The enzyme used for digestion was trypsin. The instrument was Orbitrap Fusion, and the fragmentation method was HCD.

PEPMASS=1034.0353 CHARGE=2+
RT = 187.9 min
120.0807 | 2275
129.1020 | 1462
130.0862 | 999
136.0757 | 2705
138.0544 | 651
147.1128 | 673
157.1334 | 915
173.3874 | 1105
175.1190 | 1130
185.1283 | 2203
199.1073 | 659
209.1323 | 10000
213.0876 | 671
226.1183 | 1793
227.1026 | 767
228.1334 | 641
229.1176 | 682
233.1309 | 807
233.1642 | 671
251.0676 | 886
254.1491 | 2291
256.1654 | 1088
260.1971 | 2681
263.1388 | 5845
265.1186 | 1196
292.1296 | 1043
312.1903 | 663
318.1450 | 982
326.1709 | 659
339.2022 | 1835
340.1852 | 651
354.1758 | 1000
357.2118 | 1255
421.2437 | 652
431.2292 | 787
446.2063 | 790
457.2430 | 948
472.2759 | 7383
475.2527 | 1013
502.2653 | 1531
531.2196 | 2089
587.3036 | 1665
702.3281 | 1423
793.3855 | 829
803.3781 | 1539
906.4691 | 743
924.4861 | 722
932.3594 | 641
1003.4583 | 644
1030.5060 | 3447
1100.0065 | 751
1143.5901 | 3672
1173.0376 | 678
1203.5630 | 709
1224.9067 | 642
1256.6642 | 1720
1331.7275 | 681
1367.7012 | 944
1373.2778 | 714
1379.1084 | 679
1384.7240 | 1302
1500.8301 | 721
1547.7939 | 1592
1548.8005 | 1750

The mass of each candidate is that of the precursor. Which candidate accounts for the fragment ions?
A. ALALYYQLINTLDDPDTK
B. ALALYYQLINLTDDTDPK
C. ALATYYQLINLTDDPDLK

Which one? C, ALATYYQLINLTDDPDLK.

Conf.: 99%
Ion assignments: 129.1020 = y1-H2O, 130.0862 = y1-NH3, 136.0757 = immonium Y, 147.1128 = y1, 157.1334 = a2, 185.1283 = b2, 213.0876 = int DP, 228.1334 = int IN, 229.1176 = int DL, 256.1654 = b3, 260.1971 = y2, 265.1186 = int TY, 292.1296 = int YQ, 326.1709 = int PDL, 339.2022 = b4-H2O, 357.2118 = b4, 472.2759 = y4, 502.2653 = b5-H2O, 587.3036 = y5, 702.3281 = y6, 793.3855 = b7-H2O, 803.3781 = y7, 924.4861 = b8, 1030.5060 = y9, 1143.5901 = y10, 1256.6642 = y11, 1367.7012 = y12-NH3, 1384.7240 = y12, 1547.7939 = y13, 1548.8005 = y13 M+1